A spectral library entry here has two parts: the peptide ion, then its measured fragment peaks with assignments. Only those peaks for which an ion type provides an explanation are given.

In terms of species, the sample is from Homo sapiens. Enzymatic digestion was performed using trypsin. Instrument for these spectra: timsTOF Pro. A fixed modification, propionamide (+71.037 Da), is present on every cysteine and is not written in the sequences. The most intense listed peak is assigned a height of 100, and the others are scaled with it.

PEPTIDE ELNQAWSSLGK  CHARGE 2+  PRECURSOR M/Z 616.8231
m/z 225.123, intensità 6 "b_2-H2O" / m/z 317.217, intensità 9 "y_3" / m/z 339.167, intensità 28 "b_3-H2O" / m/z 356.193, intensità 12 "int. LNQ" / m/z 404.252, intensità 16 "y_4" / m/z 467.222, intensità 26 "b_4-H2O"
m/z 468.212, intensità 6 "b_4-NH3" / m/z 491.285, intensità 61 "y_5" / m/z 538.262, intensità 26 "b_5-H2O" / m/z 677.360, intensità 100 "y_6" / m/z 730.384, intensità 6 "y_7-H2O" / m/z 742.351, intensità 8 "b_6"
m/z 748.399, intensità 84 "y_7" / m/z 859.434, intensità 31 "y_8-NH3" / m/z 876.453, intensità 27 "y_8" / m/z 973.479, intensità 23 "y_9-NH3" / m/z 990.498, intensità 58 "y_9"
Posterior probability: 99%